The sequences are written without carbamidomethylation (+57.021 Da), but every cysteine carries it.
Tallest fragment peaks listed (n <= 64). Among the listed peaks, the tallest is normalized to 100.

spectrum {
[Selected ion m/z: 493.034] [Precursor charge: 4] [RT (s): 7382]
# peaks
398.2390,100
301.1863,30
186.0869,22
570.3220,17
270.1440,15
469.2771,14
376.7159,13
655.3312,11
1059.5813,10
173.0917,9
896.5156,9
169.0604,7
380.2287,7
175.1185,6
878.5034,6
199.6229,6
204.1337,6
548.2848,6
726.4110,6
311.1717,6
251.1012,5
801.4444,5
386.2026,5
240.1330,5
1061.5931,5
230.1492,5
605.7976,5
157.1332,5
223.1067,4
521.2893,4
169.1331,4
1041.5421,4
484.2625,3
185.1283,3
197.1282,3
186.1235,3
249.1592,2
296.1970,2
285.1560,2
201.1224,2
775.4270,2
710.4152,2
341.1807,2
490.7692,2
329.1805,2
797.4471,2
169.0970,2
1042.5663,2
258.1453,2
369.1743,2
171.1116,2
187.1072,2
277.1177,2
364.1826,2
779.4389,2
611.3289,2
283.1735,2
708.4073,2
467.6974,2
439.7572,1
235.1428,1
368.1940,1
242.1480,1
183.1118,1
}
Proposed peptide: ANVTKPVVSYIAGVTAPPGK 0.99
Theoretical neutral mass: 1968.1044 Da
Matched intensity: 81%
Source protein: Succinate--CoA ligase [ADP-forming] subunit alpha (sucD, Q51567)
Position in protein: 224-243
Taxon: Pseudomonas aeruginosa
Precursor neutral mass: 1968.107 Da
Matched peaks: 157.1332: internal IA-CO, 169.0604: b2-NH3+, 169.0970: internal AP, 169.1331: internal PV-CO, 173.0917: internal TA, 183.1118: internal VT-H2O, 185.1283: internal IA, 186.0869: b2+, 186.1235: y2-H2O+, 187.1072: y2-NH3+, 197.1282: internal PV, 199.6229: y4++, 201.1224: internal VT, 204.1337: y2+, 223.1067: internal SY-CO, 230.1492: internal TK, 235.1428: y5++, 240.1330: internal GVT-H2O, 242.1480: internal IAG, 251.1012: internal SY, 258.1453: internal GVT, 270.1440: internal TAP, 283.1735: y3-H2O+, 285.1560: b3+, 296.1970: internal PVV, 301.1863: y3+, 329.1805: internal AGVT, 368.1940: b4-H2O+, 369.1743: b4-NH3+, 380.2287: y4-H2O+, 386.2026: b4+, 398.2390: y4+, 439.7572: b9-H2O++, 469.2771: y5+, 521.2893: b10-H2O++, 570.3220: y6+, 708.4073: y8-H2O+, 710.4152: b7+, 726.4110: y8+, 779.4389: y9-H2O+, 797.4471: y9+, 878.5034: b9-H2O+, 896.5156: b9+, 1042.5663: b10-NH3+, 1059.5813: b10+

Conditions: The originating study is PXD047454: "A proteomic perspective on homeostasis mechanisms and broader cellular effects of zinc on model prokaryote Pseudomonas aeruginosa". The sample was prepared from Pseudomonas aeruginosa PAO1. The proteins underwent trypsin digestion. Spectra from Q Exactive.